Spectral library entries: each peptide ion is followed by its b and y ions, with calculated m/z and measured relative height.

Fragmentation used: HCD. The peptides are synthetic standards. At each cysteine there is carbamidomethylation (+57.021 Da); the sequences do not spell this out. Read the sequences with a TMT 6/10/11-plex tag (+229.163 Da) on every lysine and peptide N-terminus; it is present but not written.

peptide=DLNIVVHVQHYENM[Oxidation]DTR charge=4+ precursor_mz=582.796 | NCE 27
[
[175.119,24] = y1
[276.167,999] = y2
[345.197,49] = b1
[391.194,24] = y3
[458.281,73] = b2
[462.268,97] = b10³⁺
[472.693,97] = y7²⁺
[482.546,122] = y11³⁺
[510.806,146] = b7²⁺
[515.569,122] = y12³⁺
[516.623,49] = b11³⁺
[538.229,24] = y4
[541.222,49] = y8²⁺
[548.591,49] = y13³⁺
[559.637,195] = b12³⁺
[572.324,634] = b3
[597.651,73] = b13³⁺
[605.251,24] = y9²⁺
[624.369,171] = b9²⁺
[646.663,49] = b14³⁺
[652.272,97] = y5
[654.786,97] = y10²⁺
[685.005,341] = b15³⁺
[685.408,268] = b4
[692.899,195] = b10²⁺
[723.315,268] = y11²⁺
[772.849,292] = y12²⁺
[781.315,73] = y6
[784.477,146] = b5
[822.383,73] = y13²⁺
[883.545,73] = b6
[944.378,24] = y7
]

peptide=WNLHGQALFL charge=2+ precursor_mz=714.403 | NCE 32
[
[279.170,50] = y2
[419.232,90] = b5²⁺
[483.261,549] = b6²⁺
[518.780,999] = b7²⁺
[530.292,30] = b2
[575.322,270] = b8²⁺
[643.377,80] = b3
[648.856,50] = b9²⁺
[780.435,60] = b4
[837.457,20] = b5
[965.515,20] = b6
[1036.553,10] = b7
]

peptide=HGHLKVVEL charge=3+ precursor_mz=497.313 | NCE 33
[
[132.102,83] = y1
[261.145,83] = y2
[281.158,999] = b3²⁺
[337.700,416] = b4²⁺
[367.229,167] = b1
[424.251,208] = b2
[459.281,42] = y4
[516.329,916] = b5²⁺
[561.310,458] = b3
[565.864,666] = b6²⁺
[615.398,458] = b7²⁺
[679.919,250] = b8²⁺
[816.539,250] = y5
[929.623,125] = y6
]

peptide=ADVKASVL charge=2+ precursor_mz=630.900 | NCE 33
[
[231.170,30] = y2
[301.207,170] = b1
[416.234,509] = b2
[436.784,220] = b4²⁺
[472.302,340] = b5²⁺
[515.303,140] = b3
[515.818,929] = b6²⁺
[565.353,999] = b7²⁺
[746.497,50] = y5
[845.566,140] = y6
[960.593,50] = y7
]

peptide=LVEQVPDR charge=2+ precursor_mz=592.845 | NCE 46
[
[175.119,999] = y1
[290.146,30] = y2
[343.254,509] = b1
[387.199,270] = y3
[442.323,360] = b2
[486.267,70] = y4
[571.365,579] = b3
[614.326,110] = y5
[699.424,300] = b4
[743.368,50] = y6
[798.492,20] = b5
[842.437,70] = y7
]

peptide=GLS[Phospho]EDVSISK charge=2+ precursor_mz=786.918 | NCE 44
[
[287.192,999] = b1
[376.276,529] = y1
[400.276,370] = b2
[463.308,659] = y2
[576.392,220] = y3
[663.424,240] = y4
[762.492,180] = y5
[877.519,50] = y6
]

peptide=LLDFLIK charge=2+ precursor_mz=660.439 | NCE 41
[
[343.254,579] = b1
[376.276,649] = y1
[456.338,210] = b2
[489.360,340] = y2
[571.365,999] = b3
[602.444,200] = y3
[718.434,440] = b4
[749.512,380] = y4
[831.518,400] = b5
[864.539,170] = y5
[944.602,150] = b6
[977.623,150] = y6
]

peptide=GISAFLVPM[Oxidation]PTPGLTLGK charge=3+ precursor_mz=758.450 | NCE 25
[
[376.276,80] = y1
[433.297,130] = y2
[457.797,200] = y7²⁺
[546.381,50] = y3
[556.847,180] = y9²⁺
[558.345,40] = b4
[630.365,10] = y10²⁺
[647.429,120] = y4
[678.892,859] = y11²⁺
[705.413,150] = b5
[728.426,20] = y12²⁺
[760.513,20] = y5
[818.497,350] = b6
[914.587,380] = y7
[917.566,999] = b7
[1015.635,20] = y8
[1112.688,250] = y9
[1161.654,90] = b9
[1356.776,100] = y11
[1359.754,50] = b11
]

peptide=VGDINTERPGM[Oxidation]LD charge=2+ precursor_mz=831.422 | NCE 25
[
[329.239,230] = b1
[386.260,30] = b2
[501.287,999] = b3
[548.238,210] = y5
[557.806,170] = b8²⁺
[614.371,90] = b4
[704.340,160] = y6
[708.361,90] = b11²⁺
[728.414,50] = b5
[764.903,609] = b12²⁺
[829.462,50] = b6
[833.382,40] = y7
[958.504,170] = b7
[1048.473,80] = y9
[1114.605,100] = b8
[1161.557,549] = y10
[1333.605,130] = y12
]